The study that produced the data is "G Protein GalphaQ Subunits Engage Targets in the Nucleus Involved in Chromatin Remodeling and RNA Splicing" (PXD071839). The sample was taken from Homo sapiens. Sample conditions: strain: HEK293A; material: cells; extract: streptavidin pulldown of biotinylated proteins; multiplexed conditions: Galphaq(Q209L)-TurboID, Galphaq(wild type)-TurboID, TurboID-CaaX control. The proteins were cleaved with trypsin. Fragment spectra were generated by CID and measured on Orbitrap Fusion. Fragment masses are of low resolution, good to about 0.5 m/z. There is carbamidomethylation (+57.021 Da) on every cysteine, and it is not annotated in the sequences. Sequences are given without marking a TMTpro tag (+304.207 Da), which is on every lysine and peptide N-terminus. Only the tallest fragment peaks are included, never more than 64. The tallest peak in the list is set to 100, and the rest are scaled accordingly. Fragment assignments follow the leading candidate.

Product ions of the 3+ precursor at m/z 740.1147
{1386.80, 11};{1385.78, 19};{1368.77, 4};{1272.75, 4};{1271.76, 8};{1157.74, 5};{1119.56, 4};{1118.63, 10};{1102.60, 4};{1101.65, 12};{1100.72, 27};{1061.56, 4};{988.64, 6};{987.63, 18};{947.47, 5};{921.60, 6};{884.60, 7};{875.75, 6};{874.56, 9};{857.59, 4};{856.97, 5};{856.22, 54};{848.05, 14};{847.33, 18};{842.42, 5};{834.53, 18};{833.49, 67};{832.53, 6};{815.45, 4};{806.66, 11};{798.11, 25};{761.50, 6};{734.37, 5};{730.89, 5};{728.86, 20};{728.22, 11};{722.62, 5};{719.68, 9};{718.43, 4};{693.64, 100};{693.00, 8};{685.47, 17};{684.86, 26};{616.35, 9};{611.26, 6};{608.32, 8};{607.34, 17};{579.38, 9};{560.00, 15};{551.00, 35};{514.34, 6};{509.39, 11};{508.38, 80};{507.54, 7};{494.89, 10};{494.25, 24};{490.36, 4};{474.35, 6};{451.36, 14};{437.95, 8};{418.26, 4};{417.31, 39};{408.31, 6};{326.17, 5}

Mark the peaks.
- y1 +K, 451.36
- y2 +G, 508.38
- y3 +V, 607.34
- y5 +PE, 833.49
- y5++, 417.31
- y6 +N, 947.47
- y6++, 474.35
- y7 +N, 1061.56
- y8 +G, 1118.63
- y8++, 560.00
- y9++ +I, 616.35
- b4, 761.50
- b5 +L, 874.56
- b5++, 437.95
- b6 +L, 987.63
- b7 +I, 1100.72
- b7++, 551.00
- b8 +G, 1157.74
- b8++, 579.38
- b9 +N, 1271.76
- b10 +N, 1385.78
- b10++, 693.64
- b12++ +PE, 806.66
- b13++ +V, 856.22
- b14++ +G, 884.60
- y2-H2O, 490.36
- y4-H2O, 718.43
- y5-H2O, 815.45
- b10-NH3, 1368.77
- b10-H2O++ or b10-NH3++, 684.86
- y2 iso1, 509.39
- y3 iso1, 608.32
- y5 iso1, 834.53
- b5 iso1, 875.75
- b6 iso1, 988.64
- b7 iso1, 1101.65
- y8 iso1, 1119.56
- b9 iso1, 1272.75
- b10 iso1, 1386.80

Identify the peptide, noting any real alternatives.
ITLELLIGNNPEVGK, 0.99

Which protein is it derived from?
Protein-glutamine gamma-glutamyltransferase K (TGM1, P22735), residues 163 to 177.

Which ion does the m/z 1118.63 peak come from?
m/z 1118.63 is assigned as y8, that is, the last 8 residues (GNNPEVGK), charge 1+.